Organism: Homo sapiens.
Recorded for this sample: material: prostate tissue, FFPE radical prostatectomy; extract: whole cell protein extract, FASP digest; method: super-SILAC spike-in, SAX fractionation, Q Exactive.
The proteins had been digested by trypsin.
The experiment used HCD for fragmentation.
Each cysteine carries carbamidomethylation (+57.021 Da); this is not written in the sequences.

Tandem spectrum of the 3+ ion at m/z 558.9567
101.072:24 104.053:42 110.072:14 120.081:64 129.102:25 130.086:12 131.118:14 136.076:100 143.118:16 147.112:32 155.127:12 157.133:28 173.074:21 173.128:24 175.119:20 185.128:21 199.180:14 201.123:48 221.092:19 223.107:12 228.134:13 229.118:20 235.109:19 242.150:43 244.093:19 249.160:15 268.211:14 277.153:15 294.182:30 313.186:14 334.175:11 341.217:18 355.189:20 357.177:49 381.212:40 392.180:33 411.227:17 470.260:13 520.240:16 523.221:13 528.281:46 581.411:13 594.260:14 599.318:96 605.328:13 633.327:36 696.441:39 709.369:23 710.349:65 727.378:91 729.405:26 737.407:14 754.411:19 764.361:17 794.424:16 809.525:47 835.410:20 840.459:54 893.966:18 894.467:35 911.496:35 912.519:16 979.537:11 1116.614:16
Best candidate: LQDLYMALQAFSFK
Estimated confidence: high, 99%
Theoretical neutral mass: 1673.8487 Da
Mass error: -0.3 ppm
Backbone bonds with an ion: 12 of 13
Source protein: ATP-dependent RNA helicase DHX29 (DHX29, Q7Z478)
Taxon: Homo sapiens
Observed mass: 1673.848 Da
Residues the ladder does not order: L1-Q2
Fragment ions:
- immonium Q, 101.072
- immonium M, 104.053
- immonium F, 120.081
- y1-H2O, 129.102
- y1-NH3, 130.086
- immonium Y, 136.076
- y1, 147.112
- int. AL-CO, 157.133
- int. AL, 185.128
- int. DL-CO, 201.123
- int. DL, 229.118
- int. FS, 235.109
- b2, 242.150
- int. QD, 244.093
- y2-NH3, 277.153
- y2, 294.182
- int. ALQ, 313.186
- y6-H2O++, 355.189
- b3, 357.177
- y3, 381.212
- int. DLY, 392.180
- b4, 470.260
- int. QDLY, 520.240
- int. DLYM, 523.221
- y4, 528.281
- y5, 599.318
- a5, 605.328
- b5, 633.327
- y6-H2O, 709.369
- y6-NH3, 710.349
- y6, 727.378
- b6, 764.361
- b7, 835.410
- y7, 840.459
- y8-NH3, 894.467
- y8, 911.496